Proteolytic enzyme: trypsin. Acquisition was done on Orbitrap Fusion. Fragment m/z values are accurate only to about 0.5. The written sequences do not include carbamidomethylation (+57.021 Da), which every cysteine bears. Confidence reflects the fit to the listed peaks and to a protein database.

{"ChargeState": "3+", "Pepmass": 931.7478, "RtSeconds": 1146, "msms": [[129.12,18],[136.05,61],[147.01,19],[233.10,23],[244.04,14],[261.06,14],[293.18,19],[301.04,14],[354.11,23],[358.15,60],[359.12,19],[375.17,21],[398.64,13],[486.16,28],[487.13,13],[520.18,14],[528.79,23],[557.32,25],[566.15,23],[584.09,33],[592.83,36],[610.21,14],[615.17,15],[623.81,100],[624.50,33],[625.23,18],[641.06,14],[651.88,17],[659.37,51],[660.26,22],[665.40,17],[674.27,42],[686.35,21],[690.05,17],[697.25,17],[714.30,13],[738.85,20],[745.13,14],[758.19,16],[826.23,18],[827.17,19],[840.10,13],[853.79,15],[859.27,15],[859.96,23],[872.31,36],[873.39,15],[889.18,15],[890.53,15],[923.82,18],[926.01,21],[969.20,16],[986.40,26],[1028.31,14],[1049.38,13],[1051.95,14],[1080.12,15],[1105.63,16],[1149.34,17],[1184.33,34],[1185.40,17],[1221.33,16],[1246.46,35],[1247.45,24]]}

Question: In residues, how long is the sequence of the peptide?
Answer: 23 residues long.

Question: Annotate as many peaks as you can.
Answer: y1 +K (147.01) | y2 +N (261.06) | y3 +P (358.15) | y4 +K (486.16) | y5 +A (557.32) | y6 +E (686.35) | y7 +W (872.31) | y8 +N (986.40) | y9 +Y (1149.34) | y10 +P (1246.46) | y10++ (623.81) | y11++ +A (659.37) | y17++ (1049.38) | y18++ +L (1105.63) | y21+++ +HTE (859.96) | b3 +SEH (354.11) | b5 +TE (584.09) | b6 +L (697.25) | b7 +E (826.23) | b9++ +DD (528.79) | b10 +Q (1184.33) | b10++ (592.83) | b11++ +Y (674.27) | b12++ +E (738.85) | b5-H2O (566.15) | b11-H2O++ (665.40) | a9 (1028.31) | y2-NH3 or y4++ (244.04) | immonium Y (136.05) | y3 isotope (359.12) | y7 isotope (873.39) | b10 isotope (1185.40) | y10 isotope (1247.45)

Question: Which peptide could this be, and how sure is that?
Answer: SEHTELEDDQYEAPYNWEAKPNK
Estimated probability: 0.99
Also possible: nothing close

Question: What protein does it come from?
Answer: DNA-directed RNA polymerase II subunit RPB3 (Polr2C, O97183, Drosophila melanogaster), residues 207 to 229.

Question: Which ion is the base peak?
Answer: m/z 623.81 corresponds to y10++, i.e. the last 10 residues (PYNWEAKPNK), charge 2+.

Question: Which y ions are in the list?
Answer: y1, y2, y3, y4, y5, y6, y7, y8, y9, y10, y11, y17, y18 and y21.

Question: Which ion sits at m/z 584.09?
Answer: Ion b5 is the peak at m/z 584.09: the first 5 residues (SEHTE), charge 1+.